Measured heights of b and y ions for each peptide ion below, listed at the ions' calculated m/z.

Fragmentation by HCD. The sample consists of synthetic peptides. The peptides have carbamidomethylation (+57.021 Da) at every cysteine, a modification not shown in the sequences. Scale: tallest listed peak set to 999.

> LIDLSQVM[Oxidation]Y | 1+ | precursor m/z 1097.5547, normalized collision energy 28
769.445	999 b7
342.202	819 b3
329.117	769 y2
670.377	639 b6
428.185	619 y3
916.481	410 b8
643.276	400 y5
455.286	390 b4
542.318	320 b5
556.244	290 y4
227.175	130 b2
756.360	110 y6
871.387	70 y7

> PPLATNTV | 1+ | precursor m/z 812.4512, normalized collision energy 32
379.234	999 b4
308.197	709 b3
715.398	579 y7
480.282	460 b5
695.372	450 b7
594.325	340 b6
195.113	230 b2
434.225	90 y4

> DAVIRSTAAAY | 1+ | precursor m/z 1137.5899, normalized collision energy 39
286.140	999 b3
187.071	599 b2
1022.563	290 y10
555.325	150 b5
399.224	120 b4
182.081	50 y1
739.373	50 y7
956.516	50 b10
253.118	40 y2
642.357	30 b6
814.442	30 b8
852.457	30 y8
743.405	20 b7
885.479	20 b9

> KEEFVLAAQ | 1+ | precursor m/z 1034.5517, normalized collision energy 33
633.324	999 b5
817.445	789 b7
746.408	709 b6
888.483	539 b8
534.256	410 b4
258.145	380 b2
387.187	330 b3
218.114	180 y2
147.076	140 y1
289.151	70 y3
402.235	70 y4
501.303	30 y5

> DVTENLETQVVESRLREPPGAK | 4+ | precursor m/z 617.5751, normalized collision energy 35
898.487	999 y16^2
833.965	909 y15^2
1012.050	819 y18^2
215.103	490 b2
147.113	440 y1
955.029	400 y17^2
719.412	350 y13^2
669.878	280 y12^2
783.442	260 y14^2
556.313	230 y15^3
675.036	230 y18^3
751.733	230 y20^3
469.277	200 y5
555.823	180 y10^2
599.327	170 y16^3
637.022	140 y17^3
316.150	120 b3
620.344	70 y11^2
1076.572	60 y19^2
1110.638	60 y10
372.224	50 y4

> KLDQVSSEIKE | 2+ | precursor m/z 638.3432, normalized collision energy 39
276.155	999 y2
242.186	360 b2
887.447	320 b8
357.213	160 b3
584.340	160 b5
148.060	120 y1
389.239	120 y3
485.272	120 b4
692.346	120 y6
758.404	120 b7
671.372	80 b6
1000.531	80 b9
1034.500	80 y9
605.314	40 y5
791.415	40 y7

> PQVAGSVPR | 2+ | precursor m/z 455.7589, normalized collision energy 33
685.399	999 y7
226.119	839 b2
586.331	729 y6
813.458	350 y8
515.294	310 y5
175.119	210 y1
325.187	180 b3
272.172	110 y2
396.224	30 b4
458.272	30 y4

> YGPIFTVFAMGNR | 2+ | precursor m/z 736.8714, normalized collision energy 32
1042.514	999 y9
895.445	739 y8
695.329	679 y6
548.261	539 y5
794.398	370 y7
477.224	230 y4
318.145	170 b3
1155.598	170 y10
175.119	120 y1
346.183	90 y3
431.229	70 b4
1252.651	60 y11
221.092	50 b2
1309.672	50 y12
626.829	40 y11^2
578.297	30 b5
289.162	20 y2

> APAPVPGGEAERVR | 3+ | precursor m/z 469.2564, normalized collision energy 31
485.757	999 y9^2
583.817	929 y11^2
619.336	450 y12^2
169.097	330 b2
240.134	90 b3
535.291	90 y10^2
667.862	60 y13^2
970.506	50 y9
175.119	20 y1
315.688	10 y5^2
430.288	10 y3
437.230	10 y8^2